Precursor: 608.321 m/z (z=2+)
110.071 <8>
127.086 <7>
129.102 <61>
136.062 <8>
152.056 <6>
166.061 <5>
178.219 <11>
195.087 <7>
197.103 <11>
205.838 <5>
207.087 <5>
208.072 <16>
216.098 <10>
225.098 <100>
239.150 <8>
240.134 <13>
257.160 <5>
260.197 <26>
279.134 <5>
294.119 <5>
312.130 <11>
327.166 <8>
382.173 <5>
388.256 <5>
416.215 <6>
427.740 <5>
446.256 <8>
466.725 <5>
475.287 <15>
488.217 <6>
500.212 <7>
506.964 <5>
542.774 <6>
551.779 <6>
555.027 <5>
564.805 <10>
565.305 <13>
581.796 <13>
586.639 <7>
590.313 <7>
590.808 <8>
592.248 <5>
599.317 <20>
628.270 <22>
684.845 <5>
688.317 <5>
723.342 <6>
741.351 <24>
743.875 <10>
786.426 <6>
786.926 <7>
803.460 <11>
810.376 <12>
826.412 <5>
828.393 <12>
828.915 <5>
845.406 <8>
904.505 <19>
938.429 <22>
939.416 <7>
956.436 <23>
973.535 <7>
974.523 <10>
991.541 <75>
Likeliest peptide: SHSTSQLSQKL
P(correct): 99%
PTMs: none
Calculated mass: 1214.6255 Da
Matched intensity: 64%
Backbone bonds with an ion: 10 of 10
Protein: WD repeat-containing protein 37 (WDR37, Q9Y2I8)
Protein positions: 112-122
Organism: Homo sapiens
Observed mass: 1214.627 Da
Annotation:
110.071 <8> "imm(H)"
127.086 <7> "unknown"
129.102 <61> "unknown"
136.062 <8> "unknown"
152.056 <6> "unknown"
166.061 <5> "unknown"
178.219 <11> "unknown"
195.087 <7> "unknown"
197.103 <11> "a2"
205.838 <5> "unknown"
207.087 <5> "b2-H2O"
208.072 <16> "unknown"
216.098 <10> "internal SQ"
225.098 <100> "b2"
239.150 <8> "unknown"
240.134 <13> "unknown"
257.160 <5> "internal QK"
260.197 <26> "y2"
279.134 <5> "unknown"
294.119 <5> "b3-H2O"
312.130 <11> "b3"
327.166 <8> "unknown"
382.173 <5> "unknown"
388.256 <5> "y3"
416.215 <6> "internal SQLS"
427.740 <5> "unknown"
446.256 <8> "unknown"
466.725 <5> "unknown"
475.287 <15> "y4"
488.217 <6> "unknown"
500.212 <7> "b5"
506.964 <5> "unknown"
542.774 <6> "b10^2+"
551.779 <6> "unknown"
555.027 <5> "unknown"
564.805 <10> "y10^2+"
565.305 <13> "y10^2+ 13C"
581.796 <13> "unknown"
586.639 <7> "unknown"
590.313 <7> "unknown"
590.808 <8> "unknown"
592.248 <5> "unknown"
599.317 <20> "prec-H2O^2+"
628.270 <22> "b6"
684.845 <5> "unknown"
688.317 <5> "unknown"
723.342 <6> "b7-H2O"
741.351 <24> "b7"
743.875 <10> "unknown"
786.426 <6> "y7-NH3"
786.926 <7> "unknown"
803.460 <11> "y7"
810.376 <12> "b8-H2O"
826.412 <5> "unknown"
828.393 <12> "b8"
828.915 <5> "unknown"
845.406 <8> "unknown"
904.505 <19> "y8"
938.429 <22> "b9-H2O"
939.416 <7> "b9-NH3"
956.436 <23> "b9"
973.535 <7> "y9-H2O"
974.523 <10> "y9-NH3"
991.541 <75> "y9"

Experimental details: Species of origin: Homo sapiens. Conditions of this sample: extract: HLA-I bound peptides (immunoprecipitation). Enzyme: none (no digestion step). MS instrument: Orbitrap Fusion Lumos | fragmentation: HCD.